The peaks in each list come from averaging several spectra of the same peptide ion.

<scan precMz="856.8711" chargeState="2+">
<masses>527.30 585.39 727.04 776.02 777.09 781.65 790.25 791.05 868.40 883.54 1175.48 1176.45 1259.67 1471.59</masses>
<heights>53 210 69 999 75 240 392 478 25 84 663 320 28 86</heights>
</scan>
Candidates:
#1 NKNTS(ph)ENLFM(ox)YQK (50%)
#2 NKNT(ph)SENLFM(ox)YQK (35%)
The fragments leave the site open.
Identified fragments, taking the likeliest candidate:
585.39  y4
868.40  b7
727.04  y11-H2O²⁺
791.05  y12-H2O²⁺
527.30  b5-H3PO4
883.54  b8-H3PO4

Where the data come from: The sample derives from Plasmodium falciparum. Method used for fragmentation: CID. Expect fragment mass errors of up to 0.5 m/z.